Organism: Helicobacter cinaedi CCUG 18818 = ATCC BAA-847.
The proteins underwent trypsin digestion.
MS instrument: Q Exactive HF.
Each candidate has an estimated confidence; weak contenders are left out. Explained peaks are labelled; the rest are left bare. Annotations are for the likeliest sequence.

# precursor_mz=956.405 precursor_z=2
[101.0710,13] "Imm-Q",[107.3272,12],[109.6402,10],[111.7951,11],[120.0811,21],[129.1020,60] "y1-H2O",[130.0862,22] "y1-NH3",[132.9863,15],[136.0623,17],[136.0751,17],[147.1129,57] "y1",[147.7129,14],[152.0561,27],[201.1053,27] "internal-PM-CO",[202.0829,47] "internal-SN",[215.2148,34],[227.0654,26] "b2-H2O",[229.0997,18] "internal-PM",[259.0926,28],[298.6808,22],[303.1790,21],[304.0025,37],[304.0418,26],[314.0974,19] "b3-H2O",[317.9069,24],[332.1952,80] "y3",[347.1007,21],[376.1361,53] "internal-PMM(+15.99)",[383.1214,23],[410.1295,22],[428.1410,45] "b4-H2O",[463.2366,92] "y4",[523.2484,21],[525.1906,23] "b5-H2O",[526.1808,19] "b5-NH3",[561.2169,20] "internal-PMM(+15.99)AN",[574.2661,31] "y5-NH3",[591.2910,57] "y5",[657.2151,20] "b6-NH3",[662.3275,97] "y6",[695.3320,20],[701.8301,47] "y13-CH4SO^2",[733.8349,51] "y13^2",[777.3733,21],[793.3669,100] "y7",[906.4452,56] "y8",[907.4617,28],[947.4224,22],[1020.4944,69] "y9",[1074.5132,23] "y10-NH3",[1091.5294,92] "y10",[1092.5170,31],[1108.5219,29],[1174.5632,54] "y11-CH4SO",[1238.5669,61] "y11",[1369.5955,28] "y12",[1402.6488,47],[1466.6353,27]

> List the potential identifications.
EDSNPMM(+15.99)ANLMAQMGQK 98%

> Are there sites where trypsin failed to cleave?
Count: 0.

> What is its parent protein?
Chaperone protein HtpG (htpG, A0AAI8MM16), residues 542 to 558.

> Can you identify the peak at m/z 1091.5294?
m/z 1091.5294 represents y10, namely the last 10 residues (ANLMAQMGQK), charge 1+.